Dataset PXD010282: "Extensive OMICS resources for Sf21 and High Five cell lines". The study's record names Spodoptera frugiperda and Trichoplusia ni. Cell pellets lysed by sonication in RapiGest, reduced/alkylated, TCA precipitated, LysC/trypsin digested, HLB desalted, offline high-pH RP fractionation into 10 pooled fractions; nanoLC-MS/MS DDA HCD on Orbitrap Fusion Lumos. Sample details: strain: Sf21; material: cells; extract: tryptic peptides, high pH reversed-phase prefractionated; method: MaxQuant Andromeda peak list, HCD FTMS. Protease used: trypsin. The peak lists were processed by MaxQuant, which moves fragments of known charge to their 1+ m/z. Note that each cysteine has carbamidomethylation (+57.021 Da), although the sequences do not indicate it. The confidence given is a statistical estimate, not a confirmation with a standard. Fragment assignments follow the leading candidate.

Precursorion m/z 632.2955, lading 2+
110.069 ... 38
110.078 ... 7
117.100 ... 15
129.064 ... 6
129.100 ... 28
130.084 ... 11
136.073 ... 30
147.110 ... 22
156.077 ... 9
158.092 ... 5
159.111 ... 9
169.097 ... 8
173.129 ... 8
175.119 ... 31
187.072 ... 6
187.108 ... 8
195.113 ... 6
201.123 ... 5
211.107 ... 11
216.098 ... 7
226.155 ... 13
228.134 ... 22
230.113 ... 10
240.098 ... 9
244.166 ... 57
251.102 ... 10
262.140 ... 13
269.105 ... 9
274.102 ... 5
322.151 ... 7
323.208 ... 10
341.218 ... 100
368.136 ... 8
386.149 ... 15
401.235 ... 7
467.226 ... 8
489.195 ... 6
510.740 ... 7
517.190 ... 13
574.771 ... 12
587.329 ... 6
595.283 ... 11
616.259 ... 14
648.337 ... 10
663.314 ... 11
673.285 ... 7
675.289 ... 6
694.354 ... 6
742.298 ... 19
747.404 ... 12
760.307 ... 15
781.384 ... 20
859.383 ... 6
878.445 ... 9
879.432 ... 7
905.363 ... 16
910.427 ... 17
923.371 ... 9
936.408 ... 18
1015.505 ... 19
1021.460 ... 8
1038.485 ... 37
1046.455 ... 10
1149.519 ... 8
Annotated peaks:
147.11,y1
244.17,y2
341.22,y3
648.34,y6
747.40,y7
878.45,y8
1015.51,y9
386.15,b3
517.19,b4
616.26,b5
673.29,b6
760.31,b7
923.37,b8
130.08,y1-NH3
226.16,y2-H2O
323.21,y3-H2O
322.15,b3-CH4SO
368.14,b3-H2O
742.30,b7-H2O
859.38,b8-CH4SO
905.36,b8-H2O
489.20,a4
195.11,internal-PP
251.10,internal-SY
269.11,internal-HM
110.07,imm. H
136.07,imm. Y
Hits:
- M(ox)THMVGSYPPK: confident, 99%
PTMs: oxidation on M1
Error: -1.8 ppm
Matched intensity: 54%
Cleavages seen: 9 of 10
Observed mass: 1262.576 Da